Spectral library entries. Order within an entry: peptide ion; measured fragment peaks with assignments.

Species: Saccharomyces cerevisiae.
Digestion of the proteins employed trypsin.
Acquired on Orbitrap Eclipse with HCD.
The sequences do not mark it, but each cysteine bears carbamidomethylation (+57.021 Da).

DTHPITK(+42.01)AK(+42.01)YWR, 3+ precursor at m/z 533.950
133.086 | 74; 136.076 | 150 (imm. Y);
175.119 | 434 (y_1+); 181.565 | 223;
183.150 | 109; 200.103 | 72;
242.150 | 128 (int(K(+42.01)A)); 285.157 | 159;
299.172 | 241; 310.115 | 73;
333.189 | 115; 336.131 | 105 (b_3-H2O+);
344.173 | 72 (y_2-NH3+); 347.688 | 131 (y_4++);
354.142 | 350 (b_3+); 361.199 | 436 (y_2+);
368.230 | 83; 385.256 | 483;
388.184 | 72; 402.686 | 115;
406.195 | 114; 421.257 | 101;
424.205 | 156; 432.257 | 127;
434.190 | 98; 452.200 | 163;
462.236 | 156; 480.195 | 141;
481.207 | 92; 498.206 | 80;
498.341 | 366; 506.346 | 184;
523.258 | 79; 524.262 | 1000 (y_3+);
536.284 | 76 (a_5+); 549.267 | 71;
564.278 | 254 (b_5+); 570.361 | 79;
580.771 | 113; 602.306 | 72;
602.363 | 142; 609.372 | 99;
626.399 | 475; 647.316 | 201 (b_6-H2O+);
664.342 | 296; 665.334 | 163;
674.383 | 94; 678.310 | 91;
680.409 | 86; 682.352 | 382;
694.368 | 839 (y_4+); 697.436 | 617;
731.405 | 199; 752.357 | 479;
765.404 | 967 (y_5+); 804.363 | 85;
817.421 | 114 (b_7-H2O+); 835.431 | 184 (b_7+);
905.438 | 75; 906.467 | 180 (b_8+);
917.447 | 72; 923.494 | 359;
935.509 | 137 (y_6+); 1036.557 | 112 (y_7+)
Certainty: highly likely